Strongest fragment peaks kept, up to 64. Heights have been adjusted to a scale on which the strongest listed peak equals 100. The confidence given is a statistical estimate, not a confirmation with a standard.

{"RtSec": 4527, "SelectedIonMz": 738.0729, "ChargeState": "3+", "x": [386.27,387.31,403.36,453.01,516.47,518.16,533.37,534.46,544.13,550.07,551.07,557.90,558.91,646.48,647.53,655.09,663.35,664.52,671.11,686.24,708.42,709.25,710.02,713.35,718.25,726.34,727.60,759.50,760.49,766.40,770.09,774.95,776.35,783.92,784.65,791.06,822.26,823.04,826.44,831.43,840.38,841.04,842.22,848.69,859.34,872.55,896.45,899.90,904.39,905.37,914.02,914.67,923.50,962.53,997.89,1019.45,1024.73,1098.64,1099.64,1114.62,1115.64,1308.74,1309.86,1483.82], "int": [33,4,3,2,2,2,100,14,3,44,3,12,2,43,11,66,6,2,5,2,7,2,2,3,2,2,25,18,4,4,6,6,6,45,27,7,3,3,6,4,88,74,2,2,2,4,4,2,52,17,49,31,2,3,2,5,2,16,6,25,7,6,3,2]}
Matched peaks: {"y3": 386.27, "y3 13C": 387.31, "b7^2+": 403.36, "b8^2+": 453.01, "y4": 533.37, "y4 13C": 534.46, "y9^2+": 550.07, "b10^2+": 557.90, "y5": 646.48, "y5 13C": 647.53, "y11^2+": 655.09, "b12^2+": 671.11, "b6": 708.42, "b6 13C": 709.25, "b13^2+": 727.60, "y6": 759.50, "y6 13C": 760.49, "b14-H2O^2+": 774.95, "b14^2+": 783.92, "b15^2+": 840.38, "y7": 872.55, "b8": 904.39, "b8 13C": 905.37, "b16^2+": 914.02, "b17^2+": 962.53, "y9": 1098.64, "y9 13C": 1099.64, "b10": 1114.62, "b10 13C": 1115.64, "y11": 1308.74, "y11 13C": 1309.86}
Candidate: STDKFEPVPLPEILIFPNR (very strong)
PTMs: none
Elemental formula: C104H162N24O29
Calculated mass: 2211.1940 Da
Mass error: +1.3 ppm
From protein: McrD (methyl-coenzyme M reductase operon protein D) (mcrD, A0AAT8XUI9)
Protein positions: 2-20
Residues whose order the peaks leave open: S1-E6, P9-L10, P11-E12, N18-R19

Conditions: The sample was taken from Methanomassiliicoccus luminyensis B10. Digested with trypsin. Spectra were recorded on LTQ Orbitrap using CID fragmentation. Expect fragment mass errors of up to 0.5 m/z.